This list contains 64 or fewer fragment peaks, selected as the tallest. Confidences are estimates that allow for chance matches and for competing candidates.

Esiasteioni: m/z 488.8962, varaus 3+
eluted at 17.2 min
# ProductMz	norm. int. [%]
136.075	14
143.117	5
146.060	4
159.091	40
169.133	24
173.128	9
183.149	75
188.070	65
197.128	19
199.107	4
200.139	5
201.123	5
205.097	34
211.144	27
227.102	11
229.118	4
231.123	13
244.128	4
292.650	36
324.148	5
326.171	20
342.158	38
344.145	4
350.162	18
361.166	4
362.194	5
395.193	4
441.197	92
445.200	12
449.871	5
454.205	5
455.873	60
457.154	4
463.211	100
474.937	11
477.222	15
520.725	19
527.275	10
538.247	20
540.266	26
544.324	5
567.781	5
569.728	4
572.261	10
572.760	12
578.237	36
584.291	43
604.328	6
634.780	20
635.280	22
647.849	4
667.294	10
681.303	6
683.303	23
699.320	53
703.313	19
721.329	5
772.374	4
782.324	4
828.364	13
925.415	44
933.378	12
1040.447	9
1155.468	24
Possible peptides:
- VPIDDPEDGGKHW (confidence 99%)
Chemical formula: C65H93N17O22; Share of listed intensity explained: 79%; Bonds covered: 11 of 12; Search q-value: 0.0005; Neutral mass: 1463.667 Da; Order taken from the database: G10-K11
Peak assignments: 205.097 (y1); 342.158 (y2); 527.275 (y4); 584.291 (y5); 292.650 (y5^2); 699.320 (y6); 350.162 (y6^2); 828.364 (y7); 925.415 (y8); 463.211 (y8^2); 1040.447 (y9); 520.725 (y9^2); 1155.468 (y10); 578.237 (y10^2); 634.780 (y11^2); 683.303 (y12^2); 455.873 (y12^3); 197.128 (b2); 540.266 (b5); 324.148 (y2-18); 681.303 (y6-18); 454.205 (y8-18^2); 569.728 (y10-17^2); 169.133 (a2); 183.149 (int PI-28); 199.107 (int PE-28); 201.123 (int ID-28); 211.144 (int PI); 227.102 (int PE); 229.118 (int ID); 326.171 (int PID); 344.145 (int IDD); 441.197 (int PIDD); 457.154 (int DDPE); 538.247 (int PIDDP); 667.294 (int PIDDPE); 159.091 (W immonium); 635.280 (y11^2+i)

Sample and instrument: Enzyme used for proteolysis: chymotrypsin. Instrument: Q Exactive (fragmentation by HCD).